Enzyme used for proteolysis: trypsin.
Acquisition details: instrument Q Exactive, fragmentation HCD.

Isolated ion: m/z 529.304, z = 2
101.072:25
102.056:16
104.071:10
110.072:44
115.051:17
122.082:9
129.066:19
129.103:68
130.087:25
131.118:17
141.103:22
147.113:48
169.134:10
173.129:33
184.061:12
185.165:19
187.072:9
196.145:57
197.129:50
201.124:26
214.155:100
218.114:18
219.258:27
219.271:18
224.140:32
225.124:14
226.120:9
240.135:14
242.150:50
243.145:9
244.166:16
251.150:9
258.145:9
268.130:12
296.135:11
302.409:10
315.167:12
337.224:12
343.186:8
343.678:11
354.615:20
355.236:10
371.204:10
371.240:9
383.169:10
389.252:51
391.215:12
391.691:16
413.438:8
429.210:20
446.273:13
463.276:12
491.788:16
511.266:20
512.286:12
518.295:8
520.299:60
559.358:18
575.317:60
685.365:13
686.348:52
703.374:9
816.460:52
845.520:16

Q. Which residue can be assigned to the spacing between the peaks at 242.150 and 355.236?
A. The separation is 113.086, consistent with leucine or isoleucine (L/I) at residue mass 113.084.

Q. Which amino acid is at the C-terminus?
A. Lysine, i.e. K.

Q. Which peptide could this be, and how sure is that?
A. {"QILQGEK[+114.0429]K": "99%"}

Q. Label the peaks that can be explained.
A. a1+ (101.072) | E immonium (102.056) | y1-H2O+ (129.103) | y1-NH3+ (130.087) | y1+ (147.113) | int(GE) (187.072) | a2+ (214.155) | b2-H2O+ (224.140) | b2-NH3+ (225.124) | b2+ (242.150) | b3-H2O+ (337.224) | y5-H2O++ (343.186) | y5-NH3++ (343.678) | b3+ (355.236) | y2-H2O+ (371.240) | y2+ (389.252) | int(GEK[+114.0429]) (429.210) | y3+ (518.295) | precursor-H2O++ (520.299) | y4+ (575.317) | y5-H2O+ (685.365) | y5-NH3+ (686.348) | y5+ (703.374) | y6+ (816.460)

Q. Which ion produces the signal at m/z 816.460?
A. The peak at m/z 816.460 is assigned to y6+, which represents the last 6 residues (LQGEKK), charge 1+.